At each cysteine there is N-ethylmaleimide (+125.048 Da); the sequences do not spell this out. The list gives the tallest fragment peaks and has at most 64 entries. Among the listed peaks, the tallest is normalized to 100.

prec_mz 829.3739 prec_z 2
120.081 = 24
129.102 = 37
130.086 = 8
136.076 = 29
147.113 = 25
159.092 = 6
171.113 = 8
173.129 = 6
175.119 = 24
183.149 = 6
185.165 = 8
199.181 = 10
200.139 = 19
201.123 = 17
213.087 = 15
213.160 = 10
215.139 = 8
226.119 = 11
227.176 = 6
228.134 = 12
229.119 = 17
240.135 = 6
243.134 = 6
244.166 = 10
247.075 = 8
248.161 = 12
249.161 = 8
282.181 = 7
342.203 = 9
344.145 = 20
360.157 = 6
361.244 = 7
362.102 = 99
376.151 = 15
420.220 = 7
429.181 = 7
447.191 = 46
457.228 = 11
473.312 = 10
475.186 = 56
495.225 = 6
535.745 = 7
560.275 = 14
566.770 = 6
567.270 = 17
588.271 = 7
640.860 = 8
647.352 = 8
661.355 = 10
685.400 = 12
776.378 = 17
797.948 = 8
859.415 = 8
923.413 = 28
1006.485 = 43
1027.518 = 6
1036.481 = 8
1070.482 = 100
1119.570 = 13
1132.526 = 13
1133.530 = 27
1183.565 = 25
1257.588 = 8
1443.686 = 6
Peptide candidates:
  MDDLIFM(+15.99)DNGELTK [0.99]
Modifications: oxidation on M7 | Elemental formula: C70H112N16O26S2 | Error: -2.6 ppm | Share of listed intensity explained: 66% | Backbone bonds with an ion: 10 of 13 | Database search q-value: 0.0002 | Observed mass: 1656.733 Da | Residues whose order the peaks leave open: M1-D2, N9-E11
Peak identities: 147.113 [y1], 248.161 [y2], 361.244 [y3], 661.355 [y6], 776.378 [y7], 923.413 [y8], 1070.482 [y9], 535.745 [y9++], 1183.565 [y10], 247.075 [b2], 362.102 [b3], 475.186 [b4], 588.271 [b5], 129.102 [y1-H2O], 130.086 [y1-NH3], 859.415 [y8-CH4SO], 1006.485 [y9-CH4SO], 1119.570 [y10-CH4SO], 447.191 [a4], 560.275 [a5], 199.181 [LI-CO internal], 201.123 [DL-CO internal], 215.139 [LT internal], 227.176 [LI internal], 229.119 [DL internal], 243.134 [EL internal], 342.203 [DLI internal], 344.145 [DDL internal], 457.228 [DDLI internal], 120.081 [imm F]

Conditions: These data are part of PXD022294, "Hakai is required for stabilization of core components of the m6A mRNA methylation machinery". Sampled organism(s): Drosophila melanogaster. Experimental condition: strain: S2R+; material: cells; genotype: control knockdown (lacZ dsRNA). Digest: trypsin. Precursors were fragmented using HCD; instrument: Q Exactive Plus.